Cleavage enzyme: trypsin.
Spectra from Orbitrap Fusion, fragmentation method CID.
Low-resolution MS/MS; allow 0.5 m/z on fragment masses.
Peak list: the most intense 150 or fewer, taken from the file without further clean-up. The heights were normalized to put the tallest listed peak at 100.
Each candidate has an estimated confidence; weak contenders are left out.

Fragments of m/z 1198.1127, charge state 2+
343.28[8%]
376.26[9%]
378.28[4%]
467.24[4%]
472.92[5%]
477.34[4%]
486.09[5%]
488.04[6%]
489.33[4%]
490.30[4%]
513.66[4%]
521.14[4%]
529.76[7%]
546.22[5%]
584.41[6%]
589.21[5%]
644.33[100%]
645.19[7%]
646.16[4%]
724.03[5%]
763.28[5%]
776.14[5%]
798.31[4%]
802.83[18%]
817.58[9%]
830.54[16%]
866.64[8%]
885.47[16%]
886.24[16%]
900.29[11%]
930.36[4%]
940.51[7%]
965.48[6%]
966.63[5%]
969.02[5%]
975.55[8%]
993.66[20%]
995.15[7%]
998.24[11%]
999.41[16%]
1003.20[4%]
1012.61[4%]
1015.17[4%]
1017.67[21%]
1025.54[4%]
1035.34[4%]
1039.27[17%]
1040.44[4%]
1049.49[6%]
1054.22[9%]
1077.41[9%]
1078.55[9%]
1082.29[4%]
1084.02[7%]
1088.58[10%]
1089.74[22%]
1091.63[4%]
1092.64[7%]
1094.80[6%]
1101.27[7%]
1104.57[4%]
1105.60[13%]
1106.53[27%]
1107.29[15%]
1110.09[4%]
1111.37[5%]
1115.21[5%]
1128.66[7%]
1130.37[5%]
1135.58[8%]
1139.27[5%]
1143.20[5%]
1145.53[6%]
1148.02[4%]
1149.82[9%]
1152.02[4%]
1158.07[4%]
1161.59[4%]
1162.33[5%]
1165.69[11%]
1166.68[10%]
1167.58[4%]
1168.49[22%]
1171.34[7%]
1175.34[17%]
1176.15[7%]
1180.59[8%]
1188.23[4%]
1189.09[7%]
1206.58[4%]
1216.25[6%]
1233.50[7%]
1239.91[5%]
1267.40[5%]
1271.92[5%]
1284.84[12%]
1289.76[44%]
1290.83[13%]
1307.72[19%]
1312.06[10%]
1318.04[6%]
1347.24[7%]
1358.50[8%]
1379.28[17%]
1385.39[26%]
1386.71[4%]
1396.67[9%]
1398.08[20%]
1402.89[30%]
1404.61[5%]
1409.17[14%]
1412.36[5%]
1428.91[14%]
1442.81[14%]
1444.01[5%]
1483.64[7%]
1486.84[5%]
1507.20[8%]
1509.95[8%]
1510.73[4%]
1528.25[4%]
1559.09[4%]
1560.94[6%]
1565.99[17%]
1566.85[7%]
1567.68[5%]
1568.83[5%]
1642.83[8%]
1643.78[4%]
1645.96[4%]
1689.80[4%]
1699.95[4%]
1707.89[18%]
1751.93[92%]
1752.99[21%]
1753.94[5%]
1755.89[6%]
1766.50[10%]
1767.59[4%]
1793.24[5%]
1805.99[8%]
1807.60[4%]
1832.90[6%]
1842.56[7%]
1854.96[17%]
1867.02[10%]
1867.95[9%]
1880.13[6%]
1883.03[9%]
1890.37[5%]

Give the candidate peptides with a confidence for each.
(tmt)-LWDWYLSNASIEAEEALR
Assignment confidence: near certain, 99%
Runners-up: none found

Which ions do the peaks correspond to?
- 644.33: b(3)
- 1751.93: y(15)
- 1289.76: y(12)
- 1402.89: y(13)
- 1106.53: b(6)
- 1752.99: y(15) isotope
- 1017.67: y(9)
- 993.66: b(5)
- 1307.72: b(8)
- 1707.89: b(12)
- 1565.99: y(14)
- 830.54: b(4)
- 1165.69: a(7)
- 1088.58: y(10) or b(6)-H2O
- 1867.02: y(16)
- 817.58: y(7)
- 1078.55: a(6)
- 1867.95: y(16) isotope
- 975.55: b(5)-H2O
- 343.28: b(1)
- 645.19: b(3) isotope
- 1566.85: y(14) isotope
- 1560.94: b(11)-H2O